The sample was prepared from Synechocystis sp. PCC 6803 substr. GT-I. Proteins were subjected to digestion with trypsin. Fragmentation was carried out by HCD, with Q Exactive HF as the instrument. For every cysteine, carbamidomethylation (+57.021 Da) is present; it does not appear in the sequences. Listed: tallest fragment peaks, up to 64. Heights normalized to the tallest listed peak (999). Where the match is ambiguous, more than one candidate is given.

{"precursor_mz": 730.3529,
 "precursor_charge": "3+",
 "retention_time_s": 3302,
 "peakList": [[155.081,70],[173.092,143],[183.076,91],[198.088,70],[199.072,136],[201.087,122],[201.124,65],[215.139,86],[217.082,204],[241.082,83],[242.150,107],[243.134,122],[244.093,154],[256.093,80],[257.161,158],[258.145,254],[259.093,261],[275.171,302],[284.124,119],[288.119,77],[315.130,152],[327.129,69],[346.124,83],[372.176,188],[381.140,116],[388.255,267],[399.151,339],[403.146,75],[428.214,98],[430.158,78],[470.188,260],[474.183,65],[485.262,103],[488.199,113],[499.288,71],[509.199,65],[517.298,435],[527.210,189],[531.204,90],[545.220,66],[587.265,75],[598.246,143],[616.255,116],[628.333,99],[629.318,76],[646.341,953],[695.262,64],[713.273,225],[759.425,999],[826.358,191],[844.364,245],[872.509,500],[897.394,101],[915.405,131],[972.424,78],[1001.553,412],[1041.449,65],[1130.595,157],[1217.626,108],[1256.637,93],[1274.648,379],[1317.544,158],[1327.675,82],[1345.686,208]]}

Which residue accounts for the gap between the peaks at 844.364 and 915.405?
The gap amounts to 71.041; the matching residue is alanine (A) at residue mass 71.037.

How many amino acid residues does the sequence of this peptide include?
Residues: 21.

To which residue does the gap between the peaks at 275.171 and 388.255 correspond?
The peaks are 113.084 apart, matching leucine or isoleucine (L/I) with residue mass 113.084.

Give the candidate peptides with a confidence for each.
- EATDAGADIAGSEELIEEIQK [99%]

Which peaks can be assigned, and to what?
275.171 = y2+ | 388.255 = y3+ | 517.298 = y4+ | 646.341 = y5+ | 759.425 = y6+ | 872.509 = y7+ | 1001.553 = y8+ | 1130.595 = y9+ | 1217.626 = y10+ | 1274.648 = y11+ | 1345.686 = y12+ | 201.087 = b2+ | 488.199 = b5+ | 545.220 = b6+ | 616.255 = b7+ | 844.364 = b9+ | 915.405 = b10+ | 972.424 = b11+ | 1317.544 = b14+ | 257.161 = y2-H2O+ | 258.145 = y2-NH3+ | 499.288 = y4-H2O+ | 628.333 = y5-H2O+ | 629.318 = y5-NH3+ | 1256.637 = y11-H2O+ | 1327.675 = y12-H2O+ | 183.076 = b2-H2O+ | 284.124 = b3-H2O+ | 399.151 = b4-H2O+ | 470.188 = b5-H2O+ | 527.210 = b6-H2O+ | 598.246 = b7-H2O+ | 713.273 = b8-H2O+ | 826.358 = b9-H2O+ | 897.394 = b10-H2O+ | 1041.449 = b12-H2O+ | 173.092 = a2+ | 199.072 = TD-H2O internal | 215.139 = EL-CO internal | 217.082 = TD internal | 241.082 = EE-H2O internal | 242.150 = IQ internal | 243.134 = EL internal | 244.093 = DAG internal | 259.093 = EE internal | 288.119 = ATD internal | 315.130 = DAGA internal | 346.124 = SEE internal | 372.176 = EEL internal | 403.146 = GSEE internal | 485.262 = EELI internal

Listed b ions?
b2, b5, b6, b7, b9, b10, b11 and b14.

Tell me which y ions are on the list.
y2, y3, y4, y5, y6, y7, y8, y9, y10, y11 and y12.

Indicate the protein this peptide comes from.
Large ribosomal subunit protein uL1 (rplA, P36236), residues 87 to 107.